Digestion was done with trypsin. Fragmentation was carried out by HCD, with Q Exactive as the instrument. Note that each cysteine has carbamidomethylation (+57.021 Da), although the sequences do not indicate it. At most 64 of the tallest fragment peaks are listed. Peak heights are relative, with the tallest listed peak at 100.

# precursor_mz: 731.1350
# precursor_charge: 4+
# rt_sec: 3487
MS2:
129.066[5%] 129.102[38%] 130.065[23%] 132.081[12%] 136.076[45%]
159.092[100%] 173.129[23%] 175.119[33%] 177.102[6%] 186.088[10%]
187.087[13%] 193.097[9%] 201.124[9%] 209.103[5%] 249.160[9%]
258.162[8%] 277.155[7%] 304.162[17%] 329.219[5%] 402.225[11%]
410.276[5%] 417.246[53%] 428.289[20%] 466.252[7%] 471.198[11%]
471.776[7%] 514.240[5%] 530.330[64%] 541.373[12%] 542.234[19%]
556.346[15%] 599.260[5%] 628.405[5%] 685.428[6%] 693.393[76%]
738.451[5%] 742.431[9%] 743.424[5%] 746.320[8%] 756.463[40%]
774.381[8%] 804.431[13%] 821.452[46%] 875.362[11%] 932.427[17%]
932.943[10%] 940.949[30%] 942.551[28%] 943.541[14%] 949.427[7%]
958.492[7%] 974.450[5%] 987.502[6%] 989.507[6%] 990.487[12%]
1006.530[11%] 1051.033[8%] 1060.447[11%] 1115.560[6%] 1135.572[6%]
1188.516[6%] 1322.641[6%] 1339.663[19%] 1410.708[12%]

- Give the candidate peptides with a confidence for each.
  #1 SLKVLSGAWVGFEHAGFQ(deam)GQQYILER: 0.98

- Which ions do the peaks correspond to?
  {"129.066": "GA internal", "136.076": "imm. Y", "159.092": "imm. W", "173.129": "a2", "175.119": "y1", "186.088": "GQ internal", "201.124": "b2", "209.103": "HA internal", "249.160": "YI-CO internal", "277.155": "YI internal", "304.162": "y2", "329.219": "b3", "402.225": "y6-H2O^2", "410.276": "b4-H2O", "417.246": "y3", "428.289": "b4", "466.252": "y7-H2O^2", "471.198": "GFEH internal", "471.776": "b9^2", "530.330": "y4", "541.373": "b5", "628.405": "b6", "685.428": "b7", "693.393": "y5", "738.451": "b8-H2O", "756.463": "b8", "774.381": "y13^2", "804.431": "y6-NH3", "821.452": "y6", "940.949": "y16^2", "942.551": "b9", "958.492": "b18^2", "989.507": "y8-NH3", "990.487": "y17^2", "1006.530": "y8", "1051.033": "b20^2", "1135.572": "y9", "1322.641": "y11-NH3", "1339.663": "y11", "1410.708": "y12"}

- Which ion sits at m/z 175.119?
  The signal at m/z 175.119 is annotated y1: the last residue (R), charge 1+.

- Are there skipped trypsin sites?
  Count: 1. Location: after K3.

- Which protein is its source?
  Beta-crystallin A4 (CRYBA4, P53673), residues 46 to 71.